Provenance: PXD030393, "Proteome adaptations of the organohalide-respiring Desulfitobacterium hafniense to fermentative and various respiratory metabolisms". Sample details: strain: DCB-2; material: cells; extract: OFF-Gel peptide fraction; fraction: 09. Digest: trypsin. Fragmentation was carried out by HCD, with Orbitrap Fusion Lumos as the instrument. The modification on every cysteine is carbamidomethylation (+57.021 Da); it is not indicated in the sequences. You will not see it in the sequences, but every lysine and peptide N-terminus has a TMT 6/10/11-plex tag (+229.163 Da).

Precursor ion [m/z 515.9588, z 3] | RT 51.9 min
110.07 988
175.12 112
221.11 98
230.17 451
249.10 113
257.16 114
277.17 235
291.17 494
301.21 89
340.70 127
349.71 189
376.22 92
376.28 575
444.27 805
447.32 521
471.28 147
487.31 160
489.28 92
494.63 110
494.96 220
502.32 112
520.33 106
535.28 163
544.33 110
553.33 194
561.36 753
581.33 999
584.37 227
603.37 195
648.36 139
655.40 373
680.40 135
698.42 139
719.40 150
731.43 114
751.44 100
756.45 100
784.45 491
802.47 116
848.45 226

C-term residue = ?
K, that is, lysine.

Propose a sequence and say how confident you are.
AM[+15.9949]SLAEHNAK, confident, 99%

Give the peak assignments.
- imm H, 110.07
- cleaved tag, 230.17
- b1+, 301.21
- y4++, 349.71
- y1+, 376.28
- y2+, 447.32
- b3-CH4SO+, 471.28
- precursor-CH4SO+++, 494.63
- b3+, 535.28
- y3-NH3+, 544.33
- y3+, 561.36
- b4-CH4SO+, 584.37
- b4+, 648.36
- b5-CH4SO+, 655.40
- y4+, 698.42
- b5+, 719.40
- b6-CH4SO+, 784.45
- b6+, 848.45

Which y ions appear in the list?
y1, y2, y3 and y4.

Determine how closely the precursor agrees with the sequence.
Calculated m/z 515.9535 implies an error of +10.3 ppm.